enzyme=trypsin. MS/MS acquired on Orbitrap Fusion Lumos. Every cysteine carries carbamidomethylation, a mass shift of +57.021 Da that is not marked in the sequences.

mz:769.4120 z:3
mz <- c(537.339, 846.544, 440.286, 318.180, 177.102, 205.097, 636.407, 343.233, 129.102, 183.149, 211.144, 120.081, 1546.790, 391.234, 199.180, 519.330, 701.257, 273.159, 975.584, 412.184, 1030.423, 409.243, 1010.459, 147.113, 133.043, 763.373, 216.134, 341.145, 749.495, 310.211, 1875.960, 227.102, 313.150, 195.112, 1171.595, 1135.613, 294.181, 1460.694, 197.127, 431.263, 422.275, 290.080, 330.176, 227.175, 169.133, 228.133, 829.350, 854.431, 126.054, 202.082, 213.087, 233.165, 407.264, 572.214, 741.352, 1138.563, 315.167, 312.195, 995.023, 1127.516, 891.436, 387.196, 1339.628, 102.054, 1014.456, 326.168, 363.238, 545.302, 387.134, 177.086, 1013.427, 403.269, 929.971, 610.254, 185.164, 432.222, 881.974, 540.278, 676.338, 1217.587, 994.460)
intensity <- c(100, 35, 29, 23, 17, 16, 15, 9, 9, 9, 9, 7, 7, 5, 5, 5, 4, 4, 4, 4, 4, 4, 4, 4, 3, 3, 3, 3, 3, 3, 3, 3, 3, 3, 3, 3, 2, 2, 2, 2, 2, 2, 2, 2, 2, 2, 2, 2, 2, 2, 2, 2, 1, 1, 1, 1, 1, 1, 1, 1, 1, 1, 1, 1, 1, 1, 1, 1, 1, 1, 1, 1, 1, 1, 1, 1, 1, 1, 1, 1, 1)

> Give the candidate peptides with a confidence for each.
- GFLINSKPENACEPIVPPPVK: 99%

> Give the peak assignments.
102.054 immonium E; 120.081 immonium F; 129.102 y1-H2O; 133.043 immonium C(cam); 147.113 y1; 169.133 internal VP-CO; 177.102 a2; 183.149 internal PI-CO; 195.112 internal PP; 197.127 internal VP; 199.180 internal LI-CO; 202.082 internal NS; 205.097 b2; 211.144 internal PI; 216.134 internal SK; 227.102 internal PE; 227.175 internal LI; 228.133 internal IN; 290.080 internal CE; 294.181 internal VPP; 310.211 internal PIV; 315.167 internal INS; 318.180 b3; 330.176 internal NSK; 341.145 internal PEN; 343.233 y3; 387.134 internal CEP; 391.234 internal VPPP; 403.269 a4; 407.264 internal PIVP; 412.184 internal PENA; 422.275 y4-H2O; 431.263 b4; 440.286 y4; 537.339 y5; 545.302 b5; 572.214 internal PENAC; 636.407 y6; 701.257 internal PENACE; 749.495 y7; 846.544 y8; 929.971 y17-NH3++; 975.584 y9; 995.023 y18++; 1135.613 y10; 1460.694 b13; 1546.790 y14; 1875.960 y17

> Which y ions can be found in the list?
y1, y3, y4, y5, y6, y7, y8, y9, y10, y14, y17 and y18.